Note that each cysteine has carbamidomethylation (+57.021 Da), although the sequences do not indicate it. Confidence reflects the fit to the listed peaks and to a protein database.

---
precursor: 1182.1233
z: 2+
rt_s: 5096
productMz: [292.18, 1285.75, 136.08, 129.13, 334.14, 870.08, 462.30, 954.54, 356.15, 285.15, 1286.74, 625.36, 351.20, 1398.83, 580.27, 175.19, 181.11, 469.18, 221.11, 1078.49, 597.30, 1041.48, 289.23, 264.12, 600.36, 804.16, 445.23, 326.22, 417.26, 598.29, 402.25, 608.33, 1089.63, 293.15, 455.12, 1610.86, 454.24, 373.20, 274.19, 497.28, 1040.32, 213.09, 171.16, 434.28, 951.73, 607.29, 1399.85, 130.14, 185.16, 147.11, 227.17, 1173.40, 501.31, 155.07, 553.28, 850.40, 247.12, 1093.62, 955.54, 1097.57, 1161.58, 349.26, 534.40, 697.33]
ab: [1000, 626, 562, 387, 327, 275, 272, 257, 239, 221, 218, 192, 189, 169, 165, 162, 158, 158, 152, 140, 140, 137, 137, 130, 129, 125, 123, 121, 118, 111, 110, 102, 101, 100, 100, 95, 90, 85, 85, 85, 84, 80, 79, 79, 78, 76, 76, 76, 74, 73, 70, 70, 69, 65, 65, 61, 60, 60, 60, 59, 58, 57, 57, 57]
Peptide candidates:
  GLYQYKPDLPFSPGAEVAGVVR (confidence 0.99)
Modified residues: none
Theoretical neutral mass: 2362.2321 Da
Precursor mass error: -0.0 ppm
Explained intensity: 49%
Precursor neutral mass: 2362.232 Da
Order taken from the database: G1-L2, P10-F11, P13-E16, A18-G19
Fragment assignments:
- imm Y, 136.08
- b2, 171.16
- y1, 175.19
- y2, 274.19
- b3, 334.14
- y3, 373.20
- a4, 434.28
- b4-NH3, 445.23
- b4, 462.30
- y5, 501.31
- a5, 597.30
- y6, 600.36
- b5-H2O, 607.29
- b5-NH3, 608.33
- b5, 625.36
- b7, 850.40
- y17++, 870.08
- y18++, 951.73
- y10, 954.54
- y10 isotope, 955.54
- y11, 1041.48
- b9, 1078.49
- y20++, 1097.57
- y13, 1285.75
- y13 isotope, 1286.74
- y14, 1398.83
- y14 isotope, 1399.85
- y16, 1610.86

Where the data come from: Species sampled: Mycolicibacterium smegmatis. Conditions of this sample: material: whole cells; medium: Middlebrook 7H9; time: mid-exponential phase (OD600 0.8); genotype: wild type. The digest was prepared with trypsin. Spectra from Orbitrap Fusion. Fragments were measured at unit resolution, so match them within 0.5 m/z.